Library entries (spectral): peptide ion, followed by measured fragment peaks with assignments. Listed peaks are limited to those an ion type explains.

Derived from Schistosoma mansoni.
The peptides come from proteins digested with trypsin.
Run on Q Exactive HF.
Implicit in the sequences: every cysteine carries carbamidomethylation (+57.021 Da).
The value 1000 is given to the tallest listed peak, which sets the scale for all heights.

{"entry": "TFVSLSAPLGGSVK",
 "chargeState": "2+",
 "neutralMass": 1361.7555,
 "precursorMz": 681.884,
 "data": [[120.081, 658, "imm F"], [129.102, 259, "y1-H2O"], [130.086, 34, "y1-NH3"], [147.113, 46, "y1"], [173.128, 40, "internal-SL-CO"], [187.107, 79, "internal-VS"], [201.123, 37, "internal-SL"], [221.128, 1000, "a2"], [249.123, 686, "b2"], [282.181, 42, "internal-APL"], [325.185, 63, "internal-PLGG"], [390.234, 41, "y4"], [417.210, 66, "b4-H2O"], [447.254, 86, "y5"], [657.391, 763, "y7"], [728.430, 225, "y8"], [815.460, 559, "y9"], [928.541, 62, "y10"], [1015.577, 722, "y11"], [1114.646, 321, "y12"]]}
Confidence: 0.99

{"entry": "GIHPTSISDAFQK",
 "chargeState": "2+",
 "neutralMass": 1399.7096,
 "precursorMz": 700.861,
 "data": [[101.071, 73, "imm Q"], [110.071, 914, "imm H"], [120.081, 214, "imm F"], [129.102, 146, "y1-H2O"], [130.086, 95, "y1-NH3"], [143.117, 35, "a2"], [147.112, 93, "y1"], [171.113, 27, "b2"], [235.118, 147, "internal-HP"], [257.160, 82, "y2-H2O"], [258.144, 138, "y2-NH3"], [268.129, 32, "internal-PTS-H2O"], [274.102, 23, "internal-SDA"], [275.171, 43, "y2"], [286.138, 32, "internal-PTS"], [290.160, 689, "b3-H2O"], [308.171, 436, "b3"], [422.240, 70, "y3"], [493.276, 186, "y4"], [593.298, 23, "b6"], [601.286, 44, "internal-PTSISD"], [608.303, 45, "y5"], [695.336, 120, "y6"], [895.451, 106, "y8"], [908.446, 125, "b9"], [951.494, 32, "a10"], [961.468, 46, "b10-H2O"], [979.482, 112, "b10"], [996.496, 137, "y9"], [1075.544, 62, "y10-H2O"], [1076.521, 49, "y10-NH3"], [1093.550, 1000, "y10"], [1126.551, 66, "b11"]]}
Confidence: 0.99